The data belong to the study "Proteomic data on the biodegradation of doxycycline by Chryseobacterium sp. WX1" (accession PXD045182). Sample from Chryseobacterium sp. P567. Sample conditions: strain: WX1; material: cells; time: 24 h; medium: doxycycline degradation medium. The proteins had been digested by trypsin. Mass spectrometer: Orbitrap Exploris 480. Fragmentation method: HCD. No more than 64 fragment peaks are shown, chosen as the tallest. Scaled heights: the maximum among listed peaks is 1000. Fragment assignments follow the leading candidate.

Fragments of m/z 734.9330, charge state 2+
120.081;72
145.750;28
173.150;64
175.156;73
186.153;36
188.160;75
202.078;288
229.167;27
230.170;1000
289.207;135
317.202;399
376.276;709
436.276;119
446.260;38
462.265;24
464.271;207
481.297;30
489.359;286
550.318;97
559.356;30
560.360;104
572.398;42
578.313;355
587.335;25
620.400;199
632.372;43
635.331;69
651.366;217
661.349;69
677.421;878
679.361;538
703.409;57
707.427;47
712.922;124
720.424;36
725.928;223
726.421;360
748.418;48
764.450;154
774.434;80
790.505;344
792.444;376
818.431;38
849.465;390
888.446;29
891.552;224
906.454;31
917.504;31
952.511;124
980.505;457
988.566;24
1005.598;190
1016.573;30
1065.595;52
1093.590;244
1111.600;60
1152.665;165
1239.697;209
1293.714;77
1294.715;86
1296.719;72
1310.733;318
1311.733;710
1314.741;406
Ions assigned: y1+ +K(tmt) = 376.276; y2+ +I = 489.359; y3+ +M = 620.400; y4+ +G = 677.421; y5+ +I = 790.505; y6+ +T = 891.552; y7+ +N = 1005.598; y8+ +F = 1152.665; b1+ +(tmt)-S = 317.202; b2+ +F = 464.271; b3+ +N = 578.313; b4+ +T = 679.361; b5+ +I = 792.444; b6+ +G = 849.465; b7+ +M = 980.505; b8+ +I = 1093.590; y7-NH3+ = 988.566; b2-H2O+ = 446.260; b4-H2O+ = 661.349; b5-H2O+ = 774.434; a1+ = 289.207; a2+ = 436.276; a3+ = 550.318; a4+ = 651.366; a5+ = 764.450; a7+ = 952.511; a8+ = 1065.595; p-H2O++ = 725.928; p-NH3++ = 726.421; Imm-F = 120.081; cleaved tag = 230.170
Potential peptides:
- (tmt)-SFNTIGMIK(tmt): very strong, 99%
Mods: a TMT 6/10/11-plex tag on the N-terminus and a TMT 6/10/11-plex tag on K9; Formula: C61[13C]8H115N13[15N]2O17S; Matched intensity: 72%; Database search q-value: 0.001; Residues the ladder does not order: none